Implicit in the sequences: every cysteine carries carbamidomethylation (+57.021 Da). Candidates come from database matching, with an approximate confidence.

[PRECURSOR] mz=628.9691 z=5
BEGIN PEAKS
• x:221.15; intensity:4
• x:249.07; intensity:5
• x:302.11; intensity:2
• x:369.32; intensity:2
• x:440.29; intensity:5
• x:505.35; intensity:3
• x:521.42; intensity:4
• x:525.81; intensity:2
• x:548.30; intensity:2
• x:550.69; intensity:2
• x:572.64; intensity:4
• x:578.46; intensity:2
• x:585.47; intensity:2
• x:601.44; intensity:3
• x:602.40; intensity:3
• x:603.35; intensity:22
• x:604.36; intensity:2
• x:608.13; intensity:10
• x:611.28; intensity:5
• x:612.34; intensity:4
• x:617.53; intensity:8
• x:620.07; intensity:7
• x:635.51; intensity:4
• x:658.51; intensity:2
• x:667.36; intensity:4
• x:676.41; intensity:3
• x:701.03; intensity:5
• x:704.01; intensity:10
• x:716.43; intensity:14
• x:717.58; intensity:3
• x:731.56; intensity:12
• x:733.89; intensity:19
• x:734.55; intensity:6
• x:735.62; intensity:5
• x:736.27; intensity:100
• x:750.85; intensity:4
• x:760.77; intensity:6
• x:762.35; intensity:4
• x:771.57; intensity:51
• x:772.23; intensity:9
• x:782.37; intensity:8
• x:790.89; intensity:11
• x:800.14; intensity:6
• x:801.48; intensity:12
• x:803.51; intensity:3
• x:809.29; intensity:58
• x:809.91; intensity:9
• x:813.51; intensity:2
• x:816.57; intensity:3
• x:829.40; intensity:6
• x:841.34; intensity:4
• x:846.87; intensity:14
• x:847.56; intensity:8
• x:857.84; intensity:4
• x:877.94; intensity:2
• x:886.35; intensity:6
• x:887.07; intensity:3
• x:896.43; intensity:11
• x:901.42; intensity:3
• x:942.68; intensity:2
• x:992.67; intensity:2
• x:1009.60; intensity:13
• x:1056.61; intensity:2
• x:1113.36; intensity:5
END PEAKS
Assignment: TVEVLK[Label:13C(6)15N(2)]QDQNK[Label:13C(6)15N(2)]PLPVEHQVLIIYALTK[Label:13C(6)15N(2)]
Confidence in the match: 90%
Modified residues: a heavy SILAC label on K6, a heavy SILAC label on K11 and a heavy SILAC label on K27
Elemental formula: C125[13C]18H238N30[15N]6O41
Protein: ATP synthase subunit alpha (atpA, A6QIU9)
Protein positions: 416-442
Protein's organism: Staphylococcus aureus
Residues whose order the peaks leave open: T1-L13, P14-V19, L25-K27
Peak assignments: 369.32 y3, 440.29 y4, 603.35 y5, 716.43 y6, 829.40 y7, 942.68 y8, 816.57 y14^2, 733.89 b19^3, 771.57 b20^3, 809.29 b21^3, 846.87 b22^3, 604.36 y5 isotope, 717.58 y6 isotope

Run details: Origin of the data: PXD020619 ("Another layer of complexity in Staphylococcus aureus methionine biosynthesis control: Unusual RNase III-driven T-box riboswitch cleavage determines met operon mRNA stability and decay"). Sample from Staphylococcus aureus subsp. aureus str. Newman. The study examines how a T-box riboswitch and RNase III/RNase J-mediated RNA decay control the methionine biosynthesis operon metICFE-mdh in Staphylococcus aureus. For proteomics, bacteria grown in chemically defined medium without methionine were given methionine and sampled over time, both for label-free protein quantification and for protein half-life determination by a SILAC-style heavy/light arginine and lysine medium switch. Peptides were produced with trypsin as the protease. Fragmentation was carried out by CID. Expect fragment mass errors of up to 0.5 m/z.